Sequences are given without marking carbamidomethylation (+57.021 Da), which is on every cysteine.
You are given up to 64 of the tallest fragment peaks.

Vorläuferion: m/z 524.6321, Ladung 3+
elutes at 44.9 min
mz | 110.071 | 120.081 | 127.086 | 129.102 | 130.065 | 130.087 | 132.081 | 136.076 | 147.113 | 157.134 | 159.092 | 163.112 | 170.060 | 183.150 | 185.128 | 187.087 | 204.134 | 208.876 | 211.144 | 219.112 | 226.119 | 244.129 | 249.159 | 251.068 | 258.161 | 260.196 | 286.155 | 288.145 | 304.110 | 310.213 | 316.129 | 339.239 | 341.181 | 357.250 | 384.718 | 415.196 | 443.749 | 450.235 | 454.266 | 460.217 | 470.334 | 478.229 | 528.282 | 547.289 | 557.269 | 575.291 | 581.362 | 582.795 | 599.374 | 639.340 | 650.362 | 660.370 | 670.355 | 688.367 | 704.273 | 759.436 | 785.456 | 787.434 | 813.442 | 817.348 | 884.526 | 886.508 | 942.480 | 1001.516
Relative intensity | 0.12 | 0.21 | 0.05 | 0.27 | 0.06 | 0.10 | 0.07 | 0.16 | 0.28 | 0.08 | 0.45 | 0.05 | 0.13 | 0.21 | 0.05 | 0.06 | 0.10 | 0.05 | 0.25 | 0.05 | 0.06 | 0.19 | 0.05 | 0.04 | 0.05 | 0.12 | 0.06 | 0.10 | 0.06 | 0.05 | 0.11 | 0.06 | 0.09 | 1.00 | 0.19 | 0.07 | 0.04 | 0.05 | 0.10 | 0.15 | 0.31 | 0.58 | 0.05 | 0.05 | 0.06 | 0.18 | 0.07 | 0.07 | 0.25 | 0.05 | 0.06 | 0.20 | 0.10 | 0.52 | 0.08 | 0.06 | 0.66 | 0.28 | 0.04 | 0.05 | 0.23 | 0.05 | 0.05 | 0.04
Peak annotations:
147.113: y1
260.196: y2
357.250: y3
470.334: y4
599.374: y5
785.456: y6
884.526: y7
244.129: b2
478.229: b4
288.145: b5^2+
688.367: b6
787.434: b7
129.102: y1-H2O
130.087: y1-NH3
339.239: y3-H2O
581.362: y5-H2O
384.718: y6-NH3^2+
226.119: b2-H2O
460.217: b4-H2O
557.269: b5-H2O
670.355: b6-H2O
450.235: a4
660.370: a6
759.436: a7
183.150: int PL-CO
211.144: int PL
258.161: int VW-CO
286.155: int VW
310.213: int PLV
316.129: int WE
415.196: int VWE
528.282: int LVWE
120.081: Imm-F
159.092: Imm-W
ID: KDSFPLVWELPLK
ID confidence: near certain
Modified residues: none
Molecular formula: C77H118N16O19
Calculated mass: 1570.8759 Da
Error: -0.9 ppm
Share of listed intensity explained: 78%
Source protein: Choloylglycine hydrolase/NAAA C-terminal domain-containing protein (PMEA_00025239, A0AAU9XLN9)
Precursor neutral mass: 1570.874 Da
Residues whose order the peaks leave open: K1-D2, S3-F4

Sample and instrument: The sample was prepared from Pocillopora acuta. Digestion enzyme: trypsin. How were the spectra acquired? On Q Exactive HF, using HCD.